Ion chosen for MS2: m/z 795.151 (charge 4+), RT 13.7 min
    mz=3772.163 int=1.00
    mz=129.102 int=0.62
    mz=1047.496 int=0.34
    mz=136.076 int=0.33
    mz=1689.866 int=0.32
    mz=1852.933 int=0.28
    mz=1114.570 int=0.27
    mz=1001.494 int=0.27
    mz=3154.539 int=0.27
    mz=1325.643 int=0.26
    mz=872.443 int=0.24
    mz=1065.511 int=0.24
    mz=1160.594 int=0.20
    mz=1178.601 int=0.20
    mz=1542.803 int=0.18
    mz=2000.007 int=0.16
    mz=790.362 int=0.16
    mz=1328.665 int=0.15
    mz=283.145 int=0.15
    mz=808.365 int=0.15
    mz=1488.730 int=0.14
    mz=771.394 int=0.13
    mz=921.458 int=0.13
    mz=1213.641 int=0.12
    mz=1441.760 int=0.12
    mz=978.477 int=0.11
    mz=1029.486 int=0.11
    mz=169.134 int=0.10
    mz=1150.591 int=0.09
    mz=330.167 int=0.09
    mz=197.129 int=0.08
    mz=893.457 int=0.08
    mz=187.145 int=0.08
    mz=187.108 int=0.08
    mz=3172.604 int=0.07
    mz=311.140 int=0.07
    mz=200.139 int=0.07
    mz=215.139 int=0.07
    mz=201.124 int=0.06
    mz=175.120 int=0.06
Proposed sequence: EHRQEAGLGSLFYFTLDVLETGCHVLSR (secure)
Mods: none
Chemical formula: C141H217N39O43S
Explained intensity: 65%
Measured neutral mass: 3176.575 Da
Residues whose order the peaks leave open: E1-G7, G22-S27
Fragment annotation: 136.076 -> immonium Y, 175.120 -> y1, 187.145 -> int TL-CO, 197.129 -> int TL-H2O, 201.124 -> int SL, 215.139 -> int TL, 283.145 -> int FY-CO, 311.140 -> int FY, 330.167 -> int TLD, 771.394 -> y7, 790.362 -> b7-H2O, 808.365 -> b7, 872.443 -> y8, 893.457 -> a8, 921.458 -> b8, 978.477 -> b9, 1001.494 -> y9, 1047.496 -> b10-H2O, 1065.511 -> b10, 1114.570 -> y10, 1160.594 -> b11-H2O, 1178.601 -> b11, 1213.641 -> y11, 1328.665 -> y12, 1441.760 -> y13, 1488.730 -> b13, 1542.803 -> y14, 1689.866 -> y15, 1852.933 -> y16, 2000.007 -> y17

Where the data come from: The peptides come from proteins digested with trypsin. Recorded on Q Exactive.